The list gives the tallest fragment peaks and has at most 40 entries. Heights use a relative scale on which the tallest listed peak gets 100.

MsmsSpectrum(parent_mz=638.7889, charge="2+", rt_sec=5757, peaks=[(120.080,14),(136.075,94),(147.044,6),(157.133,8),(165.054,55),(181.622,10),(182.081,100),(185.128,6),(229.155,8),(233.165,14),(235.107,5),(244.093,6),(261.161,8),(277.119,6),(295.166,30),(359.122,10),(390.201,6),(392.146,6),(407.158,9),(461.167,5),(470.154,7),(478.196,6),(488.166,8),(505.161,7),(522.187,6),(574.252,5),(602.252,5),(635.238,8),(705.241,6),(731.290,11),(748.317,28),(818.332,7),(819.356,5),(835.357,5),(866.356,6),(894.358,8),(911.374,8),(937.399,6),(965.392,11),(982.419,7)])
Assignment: LFEDNEYALY, very high
Mods: none | Formula: C60H81N11O20 | Share of listed intensity explained: 74% | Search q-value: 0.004 | Observed mass: 1275.563 Da | Specificity: one end was not made by the enzyme | Residues whose order the peaks leave open: L1-F2, D4-E6
Peak assignments: {"120.080": "Imm-F", "136.075": "Imm-Y", "157.133": "internal AL-CO", "182.081": "y1", "185.128": "internal AL", "233.165": "a2", "235.107": "internal YA", "244.093": "internal NE", "261.161": "b2", "277.119": "internal FE", "295.166": "y2", "359.122": "internal EDN", "390.201": "b3", "392.146": "internal FED", "407.158": "internal NEY", "478.196": "internal NEYA", "488.166": "internal EDNE", "522.187": "internal DNEY", "602.252": "b5-NH3", "731.290": "b6-NH3", "748.317": "b6", "894.358": "b7-NH3", "911.374": "b7", "965.392": "b8-NH3", "982.419": "b8"}

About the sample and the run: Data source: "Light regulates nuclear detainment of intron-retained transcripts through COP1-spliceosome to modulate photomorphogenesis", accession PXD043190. Sampled organism(s): Arabidopsis thaliana. Sample details: genotype: DCS2 overexpression (YFP tag); treatment: immunoprecipitation bait DCS2 (YFP tag). Protease for the digest: trypsin. The measurements used Orbitrap Fusion as the mass spectrometer and HCD for fragmentation.